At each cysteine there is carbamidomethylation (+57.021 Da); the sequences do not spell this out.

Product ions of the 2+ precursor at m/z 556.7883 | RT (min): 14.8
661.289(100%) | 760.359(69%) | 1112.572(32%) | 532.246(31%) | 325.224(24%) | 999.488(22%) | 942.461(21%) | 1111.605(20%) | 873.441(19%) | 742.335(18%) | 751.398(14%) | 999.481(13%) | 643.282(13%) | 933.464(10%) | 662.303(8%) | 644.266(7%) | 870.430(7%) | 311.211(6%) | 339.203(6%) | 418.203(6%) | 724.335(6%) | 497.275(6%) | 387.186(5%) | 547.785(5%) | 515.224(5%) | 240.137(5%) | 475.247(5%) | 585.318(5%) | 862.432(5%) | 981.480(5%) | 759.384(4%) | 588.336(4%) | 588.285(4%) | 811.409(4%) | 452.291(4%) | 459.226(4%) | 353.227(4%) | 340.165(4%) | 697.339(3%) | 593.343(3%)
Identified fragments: 418.203 -> y3 +NER, 532.246 -> y4 +N, 661.289 -> y5 +E, 760.359 -> y6 +V, 873.441 -> y7 +L, 942.461 -> y8 +S(-h2o), 999.488 -> y9 +G, 240.137 -> b3 +LGS(-h2o), 452.291 -> b5 +LV, 515.224 -> y4-NH3, 643.282 -> y5-H2O, 644.266 -> y5-NH3, 981.480 -> y9-H2O, 547.785 -> p-H2O 2+, 1112.572 -> p, 339.203 -> int(GS(-h2o)LV)
Suggested sequence: LGS(-h2o)LVENNER
Assignment confidence: 0.90
Modified residues: dehydration on S3
Error: -0.1 ppm
Matched intensity: 65%
Backbone bonds with an ion: 7 of 9
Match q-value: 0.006
Species: Mus musculus
Measured neutral mass: 1111.562 Da
Order not fixed by the main ion series: N8-R10

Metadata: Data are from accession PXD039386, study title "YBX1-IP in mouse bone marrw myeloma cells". The biological source of the sample is Mus musculus. Sample conditions: material: bone marrow myeloma cells; treatment: immunoprecipitation with anti-YBX1 antibody; extract: YBX1 immunoprecipitate, in-gel trypsin digest. Peptides were generated by digestion with trypsin. MS/MS on Q Exactive HF, fragmentation by CID.